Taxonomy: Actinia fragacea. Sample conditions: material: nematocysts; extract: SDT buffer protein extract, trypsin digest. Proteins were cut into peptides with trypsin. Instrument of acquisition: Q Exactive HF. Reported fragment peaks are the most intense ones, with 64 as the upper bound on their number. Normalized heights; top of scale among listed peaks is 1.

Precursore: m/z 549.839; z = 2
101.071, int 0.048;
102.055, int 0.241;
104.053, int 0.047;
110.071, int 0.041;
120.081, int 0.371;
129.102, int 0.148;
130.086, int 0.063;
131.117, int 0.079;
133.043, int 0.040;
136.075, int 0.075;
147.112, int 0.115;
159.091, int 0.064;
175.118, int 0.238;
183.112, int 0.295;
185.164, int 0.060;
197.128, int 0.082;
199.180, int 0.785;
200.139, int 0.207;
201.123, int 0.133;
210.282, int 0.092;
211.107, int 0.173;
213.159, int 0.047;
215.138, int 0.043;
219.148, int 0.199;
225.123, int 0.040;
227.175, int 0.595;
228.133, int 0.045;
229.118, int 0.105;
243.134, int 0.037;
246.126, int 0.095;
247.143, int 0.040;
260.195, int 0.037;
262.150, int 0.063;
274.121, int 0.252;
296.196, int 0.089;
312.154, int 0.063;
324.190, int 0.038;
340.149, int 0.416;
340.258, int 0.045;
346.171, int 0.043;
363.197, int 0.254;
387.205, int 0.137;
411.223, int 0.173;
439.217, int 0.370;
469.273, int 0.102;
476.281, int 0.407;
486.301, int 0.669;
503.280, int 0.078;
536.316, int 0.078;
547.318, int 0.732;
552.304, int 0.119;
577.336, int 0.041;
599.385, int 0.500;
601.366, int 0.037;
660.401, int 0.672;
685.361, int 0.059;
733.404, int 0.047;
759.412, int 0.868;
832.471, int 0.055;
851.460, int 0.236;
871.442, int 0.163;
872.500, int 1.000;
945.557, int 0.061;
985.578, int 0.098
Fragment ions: {"y1+ +R": 175.118, "y4+ +PTL": 486.301, "y5+ +L": 599.385, "y6+ +C(cam)": 759.412, "y7+ +L": 872.500, "y8+ +L": 985.578, "b2+ +LL": 227.175, "b3+ +L": 340.258, "y4-NH3+": 469.273, "a2+": 199.180, "int LLC(cam)": 387.205, "imm. C(cam)": 133.043}
Call: LLLC(cam)LPTLR 99%
PTMs: carbamidomethylation on C4 | Calculated monoisotopic mass: 1097.6631 Da | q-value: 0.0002 | Protein: Steroid hormone receptor ERR2-like (LOC116297151, A0A6P8I7Y4) | Precursor neutral mass: 1097.663 Da | Order not fixed by the main ion series: P6-L8